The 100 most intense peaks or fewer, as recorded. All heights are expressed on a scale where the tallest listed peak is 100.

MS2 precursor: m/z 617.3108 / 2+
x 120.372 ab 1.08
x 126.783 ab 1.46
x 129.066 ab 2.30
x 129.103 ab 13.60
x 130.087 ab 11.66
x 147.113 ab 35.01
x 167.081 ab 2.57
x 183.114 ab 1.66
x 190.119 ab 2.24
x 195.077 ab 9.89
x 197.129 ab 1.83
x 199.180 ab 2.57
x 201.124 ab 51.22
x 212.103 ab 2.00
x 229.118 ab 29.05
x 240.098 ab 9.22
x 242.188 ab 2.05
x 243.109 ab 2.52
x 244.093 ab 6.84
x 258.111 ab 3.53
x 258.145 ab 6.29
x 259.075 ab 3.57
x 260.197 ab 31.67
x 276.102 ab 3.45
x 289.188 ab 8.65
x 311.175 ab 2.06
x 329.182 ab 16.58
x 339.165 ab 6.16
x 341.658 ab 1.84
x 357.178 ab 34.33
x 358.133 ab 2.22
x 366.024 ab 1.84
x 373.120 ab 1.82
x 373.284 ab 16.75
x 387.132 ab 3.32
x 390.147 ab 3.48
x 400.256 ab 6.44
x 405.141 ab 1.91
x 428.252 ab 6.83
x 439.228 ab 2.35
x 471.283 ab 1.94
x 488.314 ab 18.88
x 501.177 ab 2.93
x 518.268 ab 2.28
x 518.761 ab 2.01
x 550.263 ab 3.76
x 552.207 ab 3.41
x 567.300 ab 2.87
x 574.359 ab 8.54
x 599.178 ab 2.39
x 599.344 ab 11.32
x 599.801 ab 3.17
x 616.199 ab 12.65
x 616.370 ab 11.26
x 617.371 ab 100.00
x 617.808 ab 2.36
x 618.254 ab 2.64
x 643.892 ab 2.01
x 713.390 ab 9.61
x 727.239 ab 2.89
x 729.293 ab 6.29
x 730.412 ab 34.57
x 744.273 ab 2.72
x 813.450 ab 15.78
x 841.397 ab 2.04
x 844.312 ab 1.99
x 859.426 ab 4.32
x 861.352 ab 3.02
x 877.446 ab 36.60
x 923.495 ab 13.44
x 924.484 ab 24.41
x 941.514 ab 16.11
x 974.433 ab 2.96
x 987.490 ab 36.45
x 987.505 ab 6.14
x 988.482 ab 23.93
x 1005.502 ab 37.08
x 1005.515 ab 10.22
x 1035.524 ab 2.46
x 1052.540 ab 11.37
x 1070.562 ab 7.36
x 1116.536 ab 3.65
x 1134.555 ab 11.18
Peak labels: a2 201.124; y8 1005.502; y7 877.446; y8-H2O 987.490; y1 147.113; y6 730.412; b3 357.178; y2 260.197; b2 229.118; y4 488.314; y3 373.284; a3 329.182; y8-CH4SO 941.514; y7-CH4SO 813.450; y1-H2O 129.103; y1-NH3 130.087; y5-NH3 599.344; y9 1134.555; y6-NH3 713.390; internal EQ-H2O 240.098; internal QD 244.093; b6-NH3 729.293; b3-H2O 339.165; y7-H2O 859.426; y9-H2O 1116.536; internal EQ 258.111; internal QM(+15.99)N 390.147; internal QM(+15.99) 276.102; b7 861.352; b8 974.433; internal NQ 243.109; y7++ 439.228; y2-H2O 242.188; b7-NH3 844.312; y4-NH3 471.283
Proposed peptide: VEQM(+15.99)NQDLLK [very high, 99%]
Calculated monoisotopic mass: 1232.6071 Da
Matched intensity: 61%
Bond coverage: 8 of 9
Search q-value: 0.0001
From protein: Isoleucine--tRNA ligase, cytoplasmic (LOC113503469, A0A7E5WKN8)
Location: 419-428
Organism: Trichoplusia ni
Precursor neutral mass: 1232.607 Da

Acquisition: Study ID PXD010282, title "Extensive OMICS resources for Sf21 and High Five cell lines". The study's record names Spodoptera frugiperda and Trichoplusia ni. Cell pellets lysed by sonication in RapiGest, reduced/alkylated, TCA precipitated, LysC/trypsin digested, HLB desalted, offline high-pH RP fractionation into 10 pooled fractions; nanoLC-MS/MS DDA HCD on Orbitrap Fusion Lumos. The sample: strain: High Five; material: cells; extract: tryptic peptides, high pH reversed-phase prefractionated; method: MaxQuant Andromeda peak list, HCD FTMS. Enzyme used for proteolysis: trypsin. The peak lists were processed by MaxQuant, which moves fragments of known charge to their 1+ m/z.